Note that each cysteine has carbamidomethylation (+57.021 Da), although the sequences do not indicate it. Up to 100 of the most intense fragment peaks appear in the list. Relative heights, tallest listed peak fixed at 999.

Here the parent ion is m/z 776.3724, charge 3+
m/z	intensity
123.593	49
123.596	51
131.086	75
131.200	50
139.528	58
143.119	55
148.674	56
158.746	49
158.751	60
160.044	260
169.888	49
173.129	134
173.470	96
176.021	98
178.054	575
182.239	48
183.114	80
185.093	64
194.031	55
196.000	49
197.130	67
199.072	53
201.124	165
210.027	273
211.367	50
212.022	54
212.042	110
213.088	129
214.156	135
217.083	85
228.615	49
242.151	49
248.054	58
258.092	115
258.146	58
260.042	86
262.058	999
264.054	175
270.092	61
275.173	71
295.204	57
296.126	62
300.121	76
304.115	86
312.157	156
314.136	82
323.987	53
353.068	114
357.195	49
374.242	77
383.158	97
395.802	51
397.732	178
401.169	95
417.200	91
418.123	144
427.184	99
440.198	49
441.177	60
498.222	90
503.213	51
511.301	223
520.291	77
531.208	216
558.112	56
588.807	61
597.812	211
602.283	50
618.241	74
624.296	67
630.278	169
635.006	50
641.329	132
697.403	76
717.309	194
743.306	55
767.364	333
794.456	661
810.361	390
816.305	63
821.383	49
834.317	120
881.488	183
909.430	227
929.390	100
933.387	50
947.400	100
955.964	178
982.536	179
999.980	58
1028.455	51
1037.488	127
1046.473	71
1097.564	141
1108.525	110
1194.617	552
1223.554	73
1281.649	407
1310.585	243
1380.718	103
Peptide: LSESPCCLVSPDTSPSVHVQK
Probability correct: 0.99
Mods: only the fixed ones; Formula: C97H159N27O35S2; Theoretical neutral mass: 2326.0933 Da; Precursor error: +0.9 ppm; Intensity explained: 46%; Source protein: Chaperone protein HtpG (HtpG, Q1PZN3); Protein positions: 527-547; Taxon: Kuenenia stuttgartiensis
Explained peaks: 173.13: a2; 183.11: b2-H2O; 201.12: b2; 258.15: y2-NH3; 275.17: y2; 296.13: int(ESP-H2O); 300.12: int(SPD); 304.12: int(SES); 312.16: b3-H2O; 314.14: int(ESP); 374.24: y3; 397.73: y7^2+; 401.17: int(SESP); 417.20: b4; 418.12: int(PCC); 498.22: int(PDTSP); 511.30: y4; 520.29: int(PSVHV); 531.21: int(PCCL); 588.81: y11-H2O^2+; 597.81: y11^2+; 630.28: int(PCCLV); 641.33: y12^2+; 697.40: y6; 717.31: int(PCCLVS); 794.46: y7; 816.31: b7-H2O; 834.32: b7; 881.49: y8; 929.39: b8-H2O; 947.40: b8; 955.96: y17^2+; 982.54: y9; 1028.46: b9-H2O; 1046.47: b9; 1097.56: y10; 1194.62: y11; 1281.65: y12; 1380.72: y13

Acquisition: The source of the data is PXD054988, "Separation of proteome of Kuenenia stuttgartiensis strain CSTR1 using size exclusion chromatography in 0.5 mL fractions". The sample analysed here came from Candidatus Kuenenia stuttgartensis. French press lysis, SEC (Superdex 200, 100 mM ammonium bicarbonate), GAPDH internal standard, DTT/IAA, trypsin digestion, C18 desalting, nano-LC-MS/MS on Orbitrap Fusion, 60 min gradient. Sample details: run type: fraction series; strain: CSTR1; material: cell extract; extract: size exclusion fraction F18 (0.5 mL); fraction: F18. The digest was prepared with trypsin. Run on Orbitrap Fusion, fragmented with HCD.